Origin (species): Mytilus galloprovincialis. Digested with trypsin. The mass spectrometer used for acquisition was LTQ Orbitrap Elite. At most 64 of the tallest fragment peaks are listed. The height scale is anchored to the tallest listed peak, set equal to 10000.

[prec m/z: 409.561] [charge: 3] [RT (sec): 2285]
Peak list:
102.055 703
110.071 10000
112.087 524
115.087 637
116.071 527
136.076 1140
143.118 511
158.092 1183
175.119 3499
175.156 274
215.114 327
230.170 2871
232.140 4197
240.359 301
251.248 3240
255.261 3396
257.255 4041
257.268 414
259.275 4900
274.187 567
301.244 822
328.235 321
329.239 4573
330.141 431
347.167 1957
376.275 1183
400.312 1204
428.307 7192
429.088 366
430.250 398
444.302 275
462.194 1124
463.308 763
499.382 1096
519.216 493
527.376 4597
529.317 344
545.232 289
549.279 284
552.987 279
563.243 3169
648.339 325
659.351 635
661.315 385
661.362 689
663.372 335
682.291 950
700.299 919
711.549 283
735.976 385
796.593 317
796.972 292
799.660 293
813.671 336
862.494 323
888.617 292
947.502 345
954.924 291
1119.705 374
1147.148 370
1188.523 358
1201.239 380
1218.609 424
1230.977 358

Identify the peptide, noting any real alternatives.
- (tmt)-VVVHTDDGR | 99%

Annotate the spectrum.
immonium H at 110.071 | immonium R-NH3 at 112.087 | y1-NH3 at 158.092 | y1 at 175.119 | y2-NH3 at 215.114 | tag ion at 230.170 | y2 at 232.140 | a1 at 301.244 | b1 at 329.239 | y3-NH3 at 330.141 | y3 at 347.167 | a2 at 400.312 | b2 at 428.307 | y4 at 462.194 | a3 at 499.382 | b3 at 527.376 | y5-H2O at 545.232 | y5 at 563.243 | y6-H2O at 682.291 | y6 at 700.299 | b6-H2O at 862.494

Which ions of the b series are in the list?
b1, b2 and b3.

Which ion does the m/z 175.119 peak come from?
The ion observed at m/z 175.119 is y1. It represents the last residue (R), charge 1+.

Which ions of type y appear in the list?
y1, y2, y3, y4, y5 and y6.

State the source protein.
Ribosome-recycling factor, mitochondrial (MGAL_10B024354, A0A8B6HQ59), residues 134 to 142.